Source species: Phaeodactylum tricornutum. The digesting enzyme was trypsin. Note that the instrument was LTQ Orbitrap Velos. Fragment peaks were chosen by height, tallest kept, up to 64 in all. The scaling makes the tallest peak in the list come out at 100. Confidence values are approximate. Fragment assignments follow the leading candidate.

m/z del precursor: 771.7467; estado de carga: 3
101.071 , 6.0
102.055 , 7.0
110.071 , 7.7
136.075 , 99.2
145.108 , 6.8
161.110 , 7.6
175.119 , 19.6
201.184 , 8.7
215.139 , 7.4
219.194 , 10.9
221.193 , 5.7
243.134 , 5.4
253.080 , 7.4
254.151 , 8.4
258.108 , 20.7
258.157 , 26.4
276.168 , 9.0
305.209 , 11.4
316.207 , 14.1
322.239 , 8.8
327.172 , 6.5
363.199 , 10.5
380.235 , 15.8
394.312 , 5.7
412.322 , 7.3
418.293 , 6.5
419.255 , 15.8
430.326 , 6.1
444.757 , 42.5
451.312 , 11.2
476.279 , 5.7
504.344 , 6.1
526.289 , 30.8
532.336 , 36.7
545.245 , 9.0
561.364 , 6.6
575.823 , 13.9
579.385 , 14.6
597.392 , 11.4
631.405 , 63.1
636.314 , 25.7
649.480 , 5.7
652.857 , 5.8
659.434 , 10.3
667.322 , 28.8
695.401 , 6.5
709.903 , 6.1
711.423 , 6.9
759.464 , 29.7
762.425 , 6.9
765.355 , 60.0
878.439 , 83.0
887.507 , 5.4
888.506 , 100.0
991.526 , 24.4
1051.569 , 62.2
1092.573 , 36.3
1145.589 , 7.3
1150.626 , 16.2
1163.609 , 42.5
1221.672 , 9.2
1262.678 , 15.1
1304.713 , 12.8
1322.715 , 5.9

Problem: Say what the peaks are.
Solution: y1 = 175.119 | y2 = 276.168 | y3 = 363.199 | y4 = 476.279 | y5 = 636.314 | y6 = 765.355 | y7 = 878.439 | y8 = 991.526 | y9 = 1092.573 | y10 = 1163.609 | y11 = 1262.678 | b1 = 419.255 | b2 = 532.336 | b3 = 631.405 | b4 = 759.464 | b5 = 888.506 | b6 = 1051.569 | b7 = 1150.626 | b8 = 1221.672 | b9 = 1322.715 | y2-H2O = 258.157 | y10-H2O = 1145.589 | b9-H2O = 1304.713 | a2 = 504.344 | TL internal = 215.139 | IE internal = 243.134 | QE internal = 258.108 | imm Q = 101.071 | imm E = 102.055 | imm Y = 136.075

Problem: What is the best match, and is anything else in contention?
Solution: [iTRAQ8plex]-NLVQEYVATLIEC[Carbamidomethyl]LSTR
Reliability: 99%

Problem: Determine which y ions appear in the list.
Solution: y1, y2, y3, y4, y5, y6, y7, y8, y9, y10 and y11.